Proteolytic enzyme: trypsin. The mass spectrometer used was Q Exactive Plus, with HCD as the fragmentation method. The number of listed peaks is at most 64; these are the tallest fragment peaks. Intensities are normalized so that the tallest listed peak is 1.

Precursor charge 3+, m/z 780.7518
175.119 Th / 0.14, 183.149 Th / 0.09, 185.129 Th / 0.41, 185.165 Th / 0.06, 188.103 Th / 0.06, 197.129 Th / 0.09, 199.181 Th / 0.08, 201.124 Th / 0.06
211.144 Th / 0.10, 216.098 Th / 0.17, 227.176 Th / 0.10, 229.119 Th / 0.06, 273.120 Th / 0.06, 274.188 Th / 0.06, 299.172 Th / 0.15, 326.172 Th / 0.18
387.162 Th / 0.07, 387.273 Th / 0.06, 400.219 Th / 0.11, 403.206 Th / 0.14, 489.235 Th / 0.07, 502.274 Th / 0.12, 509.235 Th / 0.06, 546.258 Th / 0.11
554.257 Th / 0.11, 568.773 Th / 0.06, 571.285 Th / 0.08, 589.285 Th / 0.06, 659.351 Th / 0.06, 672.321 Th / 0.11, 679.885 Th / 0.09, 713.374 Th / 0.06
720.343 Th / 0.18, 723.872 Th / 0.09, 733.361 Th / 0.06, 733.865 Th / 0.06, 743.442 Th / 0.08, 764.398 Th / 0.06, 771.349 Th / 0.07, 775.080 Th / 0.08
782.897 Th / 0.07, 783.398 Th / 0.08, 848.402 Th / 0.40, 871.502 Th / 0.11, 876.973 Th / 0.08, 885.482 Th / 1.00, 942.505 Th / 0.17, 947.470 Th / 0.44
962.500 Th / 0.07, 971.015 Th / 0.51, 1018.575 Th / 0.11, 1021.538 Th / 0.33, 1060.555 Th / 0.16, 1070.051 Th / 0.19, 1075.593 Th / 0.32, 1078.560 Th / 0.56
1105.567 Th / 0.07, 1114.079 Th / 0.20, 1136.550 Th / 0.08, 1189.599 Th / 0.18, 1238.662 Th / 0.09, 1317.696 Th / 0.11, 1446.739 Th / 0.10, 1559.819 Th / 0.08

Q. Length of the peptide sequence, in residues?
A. Residues: 20.

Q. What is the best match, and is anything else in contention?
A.
1. LANTGNPIIEKEIVQW[Dioxidation]VNNR	0.90

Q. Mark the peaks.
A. y1 175.119, y3 403.206, y4 502.274, y5 720.343, y6 848.402, y7 947.470, y8 1060.555, y9 1189.599, y10 1317.696, y10²⁺ 659.351, y11 1446.739, y11²⁺ 723.872, y12 1559.819, y14²⁺ 885.482, y15²⁺ 942.505, y16²⁺ 971.015, y17²⁺ 1021.538, y18²⁺ 1078.560, y19²⁺ 1114.079, b2 185.129, b3 299.172, b4 400.219, b6 571.285, y14-NH3²⁺ 876.973, y16-NH3²⁺ 962.500, y18-NH3²⁺ 1070.051, y19-NH3²⁺ 1105.567, b6-NH3 554.257, b8-NH3 764.398, p-NH3³⁺ 775.080, internal PI-CO 183.149, internal NT-CO 188.103, internal II-CO 199.181, internal PI 211.144, internal NT 216.098, internal II 227.176, internal NTG 273.120, internal NTGN 387.162

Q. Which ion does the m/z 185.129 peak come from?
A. At m/z 185.129: b2, corresponding to the first 2 residues (LA), charge 1+.

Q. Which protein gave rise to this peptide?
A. SD23213p (Fim-RD, D0IQI3), residues 507 to 526 (not unique: other genes encoding it, 1).

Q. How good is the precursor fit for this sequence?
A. The calculated m/z equals 780.7484; accordingly, the error equals +4.4 ppm.

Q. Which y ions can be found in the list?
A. y1, y3, y4, y5, y6, y7, y8, y9, y10, y11, y12, y14, y15, y16, y17, y18 and y19.